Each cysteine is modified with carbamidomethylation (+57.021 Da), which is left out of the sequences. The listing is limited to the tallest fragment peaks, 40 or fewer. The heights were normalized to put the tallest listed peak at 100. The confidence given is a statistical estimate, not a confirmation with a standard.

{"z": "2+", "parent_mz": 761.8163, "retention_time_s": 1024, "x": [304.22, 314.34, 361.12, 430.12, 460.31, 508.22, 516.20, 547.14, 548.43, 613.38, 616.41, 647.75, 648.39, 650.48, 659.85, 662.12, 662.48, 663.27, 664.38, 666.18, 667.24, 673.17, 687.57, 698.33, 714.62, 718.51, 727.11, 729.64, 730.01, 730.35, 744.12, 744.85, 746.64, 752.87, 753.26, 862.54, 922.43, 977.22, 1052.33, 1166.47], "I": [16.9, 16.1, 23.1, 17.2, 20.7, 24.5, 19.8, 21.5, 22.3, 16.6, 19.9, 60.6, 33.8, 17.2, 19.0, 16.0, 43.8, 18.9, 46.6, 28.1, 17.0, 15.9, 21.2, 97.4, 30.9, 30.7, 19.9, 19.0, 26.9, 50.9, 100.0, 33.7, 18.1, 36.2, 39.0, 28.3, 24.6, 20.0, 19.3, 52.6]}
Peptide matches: {"VEKDEEMDNEER": "99%"}
Mods: none
Precursor mass error: -4.8 ppm
Explained intensity: 26%
Protein match: EF-hand domain-containing protein (AB1Y20_010762, A0AB34ISF1)
Neutral mass: 1521.618 Da
Stretches of unproven order: V1-E2, D4-E5, N9-E10, E11-R12
Annotation: y2 304.22 | y4 547.14 | y10^2 647.75 | y5 662.48 | b6 730.35 | precursor-H2O^2 753.26 | y7 922.43 | y9 1166.47

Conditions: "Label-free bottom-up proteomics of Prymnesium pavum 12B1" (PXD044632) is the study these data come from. The sample was taken from Prymnesium parvum. Experimental condition: strain: 12B1; material: lyophilized cell pellet; extract: tryptic peptides (urea/SDS lysate). Peptides were produced with trypsin as the protease. The instrument in this experiment was Orbitrap Fusion; ions were fragmented by CID. Expect fragment mass errors of up to 0.5 m/z.